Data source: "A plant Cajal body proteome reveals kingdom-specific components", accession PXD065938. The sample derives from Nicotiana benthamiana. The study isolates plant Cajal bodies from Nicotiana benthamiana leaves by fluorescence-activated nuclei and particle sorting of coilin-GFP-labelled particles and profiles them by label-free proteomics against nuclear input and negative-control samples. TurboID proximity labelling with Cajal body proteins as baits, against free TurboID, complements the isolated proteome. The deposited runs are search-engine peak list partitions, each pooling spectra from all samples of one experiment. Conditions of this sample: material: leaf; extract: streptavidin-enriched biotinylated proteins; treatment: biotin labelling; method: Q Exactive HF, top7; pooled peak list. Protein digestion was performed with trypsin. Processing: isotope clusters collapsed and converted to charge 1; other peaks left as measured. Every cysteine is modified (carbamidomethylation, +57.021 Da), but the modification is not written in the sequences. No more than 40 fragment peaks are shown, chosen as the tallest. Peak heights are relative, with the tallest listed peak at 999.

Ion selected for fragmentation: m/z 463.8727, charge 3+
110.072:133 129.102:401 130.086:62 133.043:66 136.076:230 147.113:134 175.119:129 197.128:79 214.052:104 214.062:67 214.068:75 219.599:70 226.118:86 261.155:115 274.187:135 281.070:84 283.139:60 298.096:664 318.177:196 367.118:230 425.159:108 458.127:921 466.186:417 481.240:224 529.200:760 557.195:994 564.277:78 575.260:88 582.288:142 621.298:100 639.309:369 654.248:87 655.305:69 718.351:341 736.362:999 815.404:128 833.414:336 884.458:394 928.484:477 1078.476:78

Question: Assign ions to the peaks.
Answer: 147.113 = y1; 261.155 = y2; 318.177 = y3; 481.240 = y4; 582.288 = y5; 639.309 = y6; 736.362 = y7; 833.414 = y8; 298.096 = b2; 458.127 = b3; 557.195 = b4; 654.248 = b5; 129.102 = y1-18; 130.086 = y1-17; 564.277 = y5-18; 621.298 = y6-18; 718.351 = y7-18; 815.404 = y8-18; 133.043 = a1; 529.200 = a4; 197.128 = internal VP; 110.072 = imm H; 136.076 = imm Y

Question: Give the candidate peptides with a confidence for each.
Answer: {"CHCVPPGTYGNK": "confident"}

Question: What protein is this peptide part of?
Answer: Gibberellin-regulated protein 9-like (LOC104244441, A0A1U7Y894, Nicotiana sylvestris), residues 112 to 123 (not unique: other genes encoding it, 1).

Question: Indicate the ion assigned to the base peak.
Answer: The peak at m/z 736.362 is assigned to y7, which represents the last 7 residues (PGTYGNK), charge 1+.

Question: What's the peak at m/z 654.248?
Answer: For m/z 654.248, the assignment is b5: the first 5 residues (CHCVP), charge 1+.

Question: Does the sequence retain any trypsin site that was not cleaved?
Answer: Missed cleavages: none.